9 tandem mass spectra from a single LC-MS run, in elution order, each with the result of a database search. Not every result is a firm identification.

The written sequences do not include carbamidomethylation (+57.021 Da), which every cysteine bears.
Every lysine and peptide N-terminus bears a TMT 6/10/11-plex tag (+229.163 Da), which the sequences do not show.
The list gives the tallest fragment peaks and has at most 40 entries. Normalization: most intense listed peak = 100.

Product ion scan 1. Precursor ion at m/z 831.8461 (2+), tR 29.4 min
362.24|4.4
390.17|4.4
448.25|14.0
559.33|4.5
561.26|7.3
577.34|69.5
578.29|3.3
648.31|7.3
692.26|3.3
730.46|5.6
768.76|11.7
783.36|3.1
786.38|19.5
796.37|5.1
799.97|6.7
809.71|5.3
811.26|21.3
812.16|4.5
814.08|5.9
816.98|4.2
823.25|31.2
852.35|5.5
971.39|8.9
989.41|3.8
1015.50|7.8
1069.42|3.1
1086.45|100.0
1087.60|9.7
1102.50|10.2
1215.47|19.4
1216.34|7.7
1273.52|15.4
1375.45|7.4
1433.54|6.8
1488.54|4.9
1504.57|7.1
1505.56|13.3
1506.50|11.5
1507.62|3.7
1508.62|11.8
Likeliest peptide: CGNSYCDECIR
Match confidence: very strong, 99%
Molecular formula: C62[13C]4H104N19[15N]O24S3
Precursor mass error: -1.4 ppm
Assignments: y3 448.25, y4 577.34, y5 692.26, y6 852.35, y7 1015.50, y8 1102.50, y10 1273.52, b1 390.17, b3 561.26, b4 648.31, b5 811.26, b6 971.39, b7 1086.45, b8 1215.47, b9 1375.45, b10 1488.54, y4-H2O 559.33, b7-NH3 1069.42, a1 362.24, a5 783.36, precursor-H2O++ 823.25, y4 isotope 578.29, b5 isotope 812.16, b7 isotope 1087.60, b8 isotope 1216.34

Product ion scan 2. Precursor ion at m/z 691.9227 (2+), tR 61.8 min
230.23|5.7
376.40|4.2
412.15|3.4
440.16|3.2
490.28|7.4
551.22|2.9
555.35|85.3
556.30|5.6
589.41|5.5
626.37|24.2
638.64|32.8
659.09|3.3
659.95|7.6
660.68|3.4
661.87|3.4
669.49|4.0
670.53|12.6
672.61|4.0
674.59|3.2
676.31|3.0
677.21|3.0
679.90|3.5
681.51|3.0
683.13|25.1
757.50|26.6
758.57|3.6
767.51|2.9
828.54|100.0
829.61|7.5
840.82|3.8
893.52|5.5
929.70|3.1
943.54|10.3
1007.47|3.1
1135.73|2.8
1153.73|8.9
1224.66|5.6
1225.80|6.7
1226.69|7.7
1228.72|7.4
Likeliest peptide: PLDAPAVNK
Match confidence: very strong, 99%
Molecular formula: C57[13C]8H109N13[15N]2O17
Precursor mass error: -1.9 ppm
Assignments: y1 376.40, y2 490.28, y3 589.41, y5 757.50, y6 828.54, y7 943.54, b3 555.35, b4 626.37, b7 893.52, b8 1007.47, precursor-H2O++ 683.13, b3 isotope 556.30, y5 isotope 758.57, y6 isotope 829.61

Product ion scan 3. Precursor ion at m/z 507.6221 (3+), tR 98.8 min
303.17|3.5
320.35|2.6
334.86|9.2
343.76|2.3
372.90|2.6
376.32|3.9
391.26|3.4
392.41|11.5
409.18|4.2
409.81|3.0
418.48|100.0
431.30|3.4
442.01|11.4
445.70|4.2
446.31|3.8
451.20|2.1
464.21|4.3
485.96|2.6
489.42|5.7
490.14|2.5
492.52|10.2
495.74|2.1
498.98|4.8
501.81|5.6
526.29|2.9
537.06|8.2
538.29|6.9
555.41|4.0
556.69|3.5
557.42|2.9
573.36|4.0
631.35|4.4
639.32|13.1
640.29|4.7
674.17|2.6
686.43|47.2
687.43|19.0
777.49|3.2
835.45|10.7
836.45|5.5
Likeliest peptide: EITIPVTFESR
Match confidence: very strong, 99%
Molecular formula: C66[13C]4H114N15[15N]O21
Precursor mass error: -0.3 ppm
Assignments: y3 391.26, y5 639.32, y5++ 320.35, y7 835.45, y7++ 418.48, b3 573.36, b4 686.43, b5++ 392.41, b6++ 442.01, b7++ 492.52, b3-H2O 555.41, y5 isotope 640.29, b4 isotope 687.43, y7 isotope 836.45

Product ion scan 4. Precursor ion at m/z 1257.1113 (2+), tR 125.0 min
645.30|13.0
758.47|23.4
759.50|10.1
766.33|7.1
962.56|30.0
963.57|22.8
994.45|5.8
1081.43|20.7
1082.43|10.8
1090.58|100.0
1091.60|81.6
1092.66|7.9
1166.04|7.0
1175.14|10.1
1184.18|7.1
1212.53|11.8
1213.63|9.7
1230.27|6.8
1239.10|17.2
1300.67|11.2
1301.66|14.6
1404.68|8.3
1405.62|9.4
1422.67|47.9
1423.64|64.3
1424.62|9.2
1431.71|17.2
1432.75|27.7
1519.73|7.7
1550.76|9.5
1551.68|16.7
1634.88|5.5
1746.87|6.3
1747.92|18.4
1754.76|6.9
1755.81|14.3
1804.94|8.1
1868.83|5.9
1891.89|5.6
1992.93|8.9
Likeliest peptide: DATQLGFQ[+0.9840]PLMSDLGSTGSTEGA
Match confidence: moderate, 80%
Lower-ranked matches: DATQLGFQPLMSDLGSTGSTEGA as its M+1 isotope (very weak, 5%)
A deamidated peptide is hard to tell from a heavier isotope of the unmodified one.
Assignments for the first candidate: y9 766.33, y11 994.45, y12 1081.43, y13 1212.53, y15 1422.67, y16 1551.68, y18 1755.81, y19 1868.83, b4 645.30, b5 758.47, b7 962.56, b10 1301.66, b11 1432.75, b12 1519.73, b13 1634.88, b14 1747.92, b15 1804.94, b16 1891.89, b17 1992.93, y15-H2O 1404.68, b5 isotope 759.50, b7 isotope 963.57, y12 isotope 1082.43, y13 isotope 1213.63

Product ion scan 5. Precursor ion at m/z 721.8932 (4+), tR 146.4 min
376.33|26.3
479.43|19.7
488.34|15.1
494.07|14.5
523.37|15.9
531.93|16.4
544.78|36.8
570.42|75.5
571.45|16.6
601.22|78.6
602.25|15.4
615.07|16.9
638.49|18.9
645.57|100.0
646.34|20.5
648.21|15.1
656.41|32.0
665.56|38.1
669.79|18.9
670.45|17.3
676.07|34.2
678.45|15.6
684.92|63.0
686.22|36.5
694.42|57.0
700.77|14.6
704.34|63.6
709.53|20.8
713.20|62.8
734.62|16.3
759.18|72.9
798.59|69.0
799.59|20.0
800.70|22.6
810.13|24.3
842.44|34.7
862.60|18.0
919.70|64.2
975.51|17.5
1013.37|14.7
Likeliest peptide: LLDFGSLSNLQVTQPTVGM[+15.9949]N[+0.9840]FK
Match confidence: very strong, 98%
Molecular formula: C124[13C]8H212N28[15N]2O39S
Precursor mass error: -0.7 ppm
Assignments: y1 376.33, y2 523.37, y3 638.49, y5 842.44, y8++ 570.42, y10++ 684.92, y11++ 734.62, y12++ 798.59, b6 862.60, b7 975.51, b11++ 709.53, b12++ 759.18, b13-H2O++ 800.70, b17-H2O++ 1013.37

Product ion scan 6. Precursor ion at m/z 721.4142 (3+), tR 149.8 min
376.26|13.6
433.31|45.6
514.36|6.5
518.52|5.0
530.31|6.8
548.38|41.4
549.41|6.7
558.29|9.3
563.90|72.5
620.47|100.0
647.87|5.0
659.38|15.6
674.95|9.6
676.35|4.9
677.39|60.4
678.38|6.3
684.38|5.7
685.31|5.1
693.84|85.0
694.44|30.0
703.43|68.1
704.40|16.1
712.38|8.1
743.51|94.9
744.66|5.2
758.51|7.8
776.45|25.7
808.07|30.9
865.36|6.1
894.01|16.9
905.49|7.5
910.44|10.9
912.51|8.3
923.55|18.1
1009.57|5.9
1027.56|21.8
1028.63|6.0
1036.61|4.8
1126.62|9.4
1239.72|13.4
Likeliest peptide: SCLIPLNVLFVEDGK
Match confidence: very strong, 99%
Molecular formula: C93[13C]8H166N20[15N]2O27S
Precursor mass error: -0.7 ppm
Assignments: y1 376.26, y2 433.31, y3 548.38, y4 677.39, y5 776.45, y6 923.55, y7 1036.61, b4 703.43, b7 1027.56, b7++ 514.36, b8 1126.62, b8++ 563.90, b9 1239.72, b9++ 620.47, b10++ 693.84, b11++ 743.51, b12++ 808.07, b13++ 865.36, b14++ 894.01, y3-H2O 530.31, y4-H2O 659.38, y5-H2O 758.51, y6-H2O 905.49, b7-H2O 1009.57, y3 isotope 549.41, y4 isotope 678.38, b4 isotope 704.40, b7 isotope 1028.63

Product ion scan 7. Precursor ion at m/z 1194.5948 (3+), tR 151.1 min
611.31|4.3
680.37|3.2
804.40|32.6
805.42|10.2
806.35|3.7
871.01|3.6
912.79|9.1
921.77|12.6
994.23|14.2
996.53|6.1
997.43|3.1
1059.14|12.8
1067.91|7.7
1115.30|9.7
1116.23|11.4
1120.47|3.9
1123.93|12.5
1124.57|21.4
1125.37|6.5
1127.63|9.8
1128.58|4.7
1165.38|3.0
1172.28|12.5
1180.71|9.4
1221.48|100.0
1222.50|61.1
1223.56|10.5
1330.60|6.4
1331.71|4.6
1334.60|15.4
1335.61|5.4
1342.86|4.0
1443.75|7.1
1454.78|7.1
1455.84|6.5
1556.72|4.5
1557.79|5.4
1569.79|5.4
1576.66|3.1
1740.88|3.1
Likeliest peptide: TICTVPLIDVIN[+0.9840]GNTYEIIPQGGGDEDGYAR as its M+1 isotope
Match confidence: strong, 85%
Molecular formula: C153[13C]4H247N38[15N]O54S
Assignments: y12 1221.48, y12++ 611.31, y13 1334.60, y15 1576.66, y21++ 1120.47, b5 804.40, b8 1127.63, b11 1454.78, b12 1569.79, b14 1740.88, b15++ 921.77, b18++ 1123.93, b19++ 1180.71, b16-H2O++ 994.23, b18-H2O++ 1115.30, b5 isotope 805.42, b8 isotope 1128.58, y12 isotope 1222.50, y13 isotope 1335.61, b11 isotope 1455.84

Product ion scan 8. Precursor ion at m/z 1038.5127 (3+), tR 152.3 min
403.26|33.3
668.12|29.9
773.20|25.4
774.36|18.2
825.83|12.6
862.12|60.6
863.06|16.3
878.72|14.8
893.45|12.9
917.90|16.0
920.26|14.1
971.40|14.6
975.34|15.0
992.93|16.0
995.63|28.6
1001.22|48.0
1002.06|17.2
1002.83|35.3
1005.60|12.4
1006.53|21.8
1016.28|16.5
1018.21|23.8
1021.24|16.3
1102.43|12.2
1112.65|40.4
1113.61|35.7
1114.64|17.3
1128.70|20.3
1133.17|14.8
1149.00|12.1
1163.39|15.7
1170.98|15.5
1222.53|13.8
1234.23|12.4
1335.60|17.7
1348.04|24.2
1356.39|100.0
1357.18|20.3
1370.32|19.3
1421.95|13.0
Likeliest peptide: DSEM[+15.9949]GQQSLLFQIDYPEIAEGIMPR as its M+1 isotope
Match confidence: moderate, 75%
Lower-ranked matches: DSEM[+15.9949]GQQ[+0.9840]SLLFQIDYPEIAEGIMPR (very weak, 10%)
A deamidated peptide is hard to tell from a heavier isotope of the unmodified one.
Assignments for the first candidate: y3 403.26, y7 773.20, y10 1112.65, y17++ 1002.83, b6 893.45, b7 1021.24, b13++ 862.12, b15++ 1001.22, b18++ 1170.98, y10 isotope 1113.61

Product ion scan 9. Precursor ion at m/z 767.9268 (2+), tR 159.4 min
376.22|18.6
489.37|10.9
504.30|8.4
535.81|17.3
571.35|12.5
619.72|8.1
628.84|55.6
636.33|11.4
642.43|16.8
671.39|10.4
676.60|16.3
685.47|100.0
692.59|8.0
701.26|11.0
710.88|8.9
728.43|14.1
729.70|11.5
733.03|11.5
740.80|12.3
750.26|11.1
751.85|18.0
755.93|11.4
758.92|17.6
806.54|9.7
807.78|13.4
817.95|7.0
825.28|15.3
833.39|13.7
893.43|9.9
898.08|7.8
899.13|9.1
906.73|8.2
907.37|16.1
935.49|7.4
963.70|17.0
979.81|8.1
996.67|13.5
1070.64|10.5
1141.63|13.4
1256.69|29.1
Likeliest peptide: LWISNGGLADIF
Match confidence: very strong, 99%
Molecular formula: C70[13C]4H112N15[15N]O19
Precursor mass error: -0.2 ppm
Assignments: y7 692.59, y8 806.54, y9 893.43, b3 642.43, b4 729.70, b8 1070.64, b9 1141.63, b10 1256.69, y3-H2O 376.22, precursor-H2O++ 758.92

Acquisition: The biological source of the sample is Homo sapiens. Experimental condition: fraction: 5. Digestion was done with trypsin. Spectra were recorded on Orbitrap Fusion Lumos using CID fragmentation. Fragment tolerance: 0.5 m/z.